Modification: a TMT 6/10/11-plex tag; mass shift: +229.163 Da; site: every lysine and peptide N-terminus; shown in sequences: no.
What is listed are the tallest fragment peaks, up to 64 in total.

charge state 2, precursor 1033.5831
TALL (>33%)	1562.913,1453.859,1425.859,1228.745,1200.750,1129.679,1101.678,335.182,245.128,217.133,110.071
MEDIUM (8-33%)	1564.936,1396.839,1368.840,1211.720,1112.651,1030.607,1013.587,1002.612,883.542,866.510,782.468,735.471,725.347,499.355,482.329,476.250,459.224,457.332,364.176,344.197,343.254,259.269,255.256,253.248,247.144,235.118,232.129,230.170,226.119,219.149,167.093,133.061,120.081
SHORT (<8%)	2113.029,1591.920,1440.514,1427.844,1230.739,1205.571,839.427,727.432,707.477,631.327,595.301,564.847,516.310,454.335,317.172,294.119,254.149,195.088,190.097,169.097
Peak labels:
133.061: y1 +N
232.129: y2 +V
476.250: y4 +PF
343.254: b1 +L
499.355: b2 +R
883.542: b6
1030.607: b7 +F
1129.679: b8 +V
1228.745: b9 +V
1396.839: b11 +PA
1453.859: b12 +G
727.432: b12^2+
459.224: y4-NH3
482.329: b2-NH3
735.471: b5-NH3
866.510: b6-NH3
1013.587: b7-NH3
1112.651: b8-NH3
1211.720: b9-NH3
1002.612: a7
1101.678: a8
1200.750: a9
1368.840: a11
1425.859: a12
167.093: internal GH-CO
169.097: internal PA
195.088: internal GH
217.133: internal PF-CO
219.149: internal FV-CO
226.119: internal PAG
235.118: internal HP
245.128: internal PF
247.144: internal FV
254.149: internal PGV
344.197: internal PFV
631.327: internal PGVMFV
110.071: imm(H)
120.081: imm(F)
230.170: cleaved tag
Candidate: LRPGVMFVVPAGHPFVN
Certainty: firm
Also possible: none found
Molecular formula: C95[13C]4H153N24[15N]O21S
Precursor error: +0.9 ppm
Matched intensity: 79%
Protein's organism: Pisum sativum
Residues the ladder does not order: P3-M6, P10-A11, P14-F15

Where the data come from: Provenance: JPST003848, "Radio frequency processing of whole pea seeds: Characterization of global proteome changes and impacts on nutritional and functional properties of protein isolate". The sample under study is from Lathyrus oleraceus subsp. oleraceus. The sample was digested using trypsin. Spectra from Q Exactive.